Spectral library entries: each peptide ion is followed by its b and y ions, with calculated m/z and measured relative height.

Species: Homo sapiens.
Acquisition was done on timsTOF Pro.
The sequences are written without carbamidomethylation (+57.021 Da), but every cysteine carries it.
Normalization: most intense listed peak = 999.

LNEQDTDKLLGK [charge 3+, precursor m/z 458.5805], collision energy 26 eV
317.218 495 y(3)
357.177 519 b(3)
430.302 304 y(4)
558.397 666 y(5)
573.804 999 y(10) 2+
600.262 276 b(5)
630.825 580 y(11) 2+
673.424 423 y(6)
774.472 309 y(7)
889.499 433 y(8)
944.432 366 b(8)
1017.557 414 y(9)
1057.516 428 b(9)

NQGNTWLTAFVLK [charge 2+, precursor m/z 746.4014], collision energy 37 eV
243.109 326 b(2)
260.197 385 y(2)
300.130 435 b(3)
359.265 153 y(3)
414.173 489 b(4)
506.334 545 y(4)
515.221 357 b(5)
577.371 720 y(5)
678.419 545 y(6)
701.300 266 b(6)
791.503 999 y(7)
814.384 276 b(7)
915.432 197 b(8)
977.582 977 y(8)
986.469 213 b(9)
1078.630 564 y(9)
1133.537 250 b(10)
1192.672 460 y(10)
1232.606 404 b(11)
1249.694 247 y(11)

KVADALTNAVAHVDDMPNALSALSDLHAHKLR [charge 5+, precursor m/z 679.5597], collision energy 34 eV
538.802 612 y(9) 2+
595.344 266 y(10) 2+
596.328 710 b(12) 2+
624.394 728 y(5)
674.378 641 y(12) 2+
760.889 624 b(15) 2+
761.453 381 y(6)
766.439 624 y(14) 2+
826.409 999 b(16) 2+
874.537 502 y(7)
967.475 514 b(19) 2+
983.552 214 b(10)
989.564 583 y(8)
1076.596 439 y(9)
1189.680 479 y(10)
1347.749 462 y(12)

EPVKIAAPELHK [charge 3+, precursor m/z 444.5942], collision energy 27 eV
284.172 668 y(2)
397.256 999 y(3)
567.350 536 b(5)
593.335 463 b(11) 2+
638.387 650 b(6)
694.388 602 y(6)

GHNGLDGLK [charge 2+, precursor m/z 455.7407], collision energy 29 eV
317.218 478 y(3)
432.245 392 y(4)
479.236 362 b(5)
545.329 207 y(5)
594.263 271 b(6)
602.351 556 y(6)
651.284 999 b(7)
716.394 650 y(7)

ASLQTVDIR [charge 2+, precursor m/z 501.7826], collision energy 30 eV
400.219 933 b(4)
501.267 700 b(5)
603.346 999 y(5)
715.362 474 b(7)
731.405 314 y(6)
828.446 642 b(8)
844.489 671 y(7)

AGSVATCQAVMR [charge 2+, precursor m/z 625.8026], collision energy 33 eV
216.098 487 b(3)
315.166 512 b(4)
405.228 663 y(3)
476.265 999 y(4)
604.324 638 y(5)
764.354 672 y(6)
846.377 604 b(9)
865.402 84 y(7)
936.439 688 y(8)
1035.507 546 y(9)
1122.539 462 y(10)

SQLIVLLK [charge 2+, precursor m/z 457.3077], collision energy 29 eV
216.098 875 b(2)
260.197 480 y(2)
329.182 573 b(3)
472.349 999 y(4)
541.334 581 b(5)
585.433 983 y(5)
654.419 612 b(6)
698.517 403 y(6)

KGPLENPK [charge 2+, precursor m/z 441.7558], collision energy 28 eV
244.166 779 y(2)
358.208 661 y(3)
487.251 714 y(4)
600.335 363 y(5)
639.346 344 b(6)
697.388 999 y(6)
736.399 234 b(7)
754.409 623 y(7)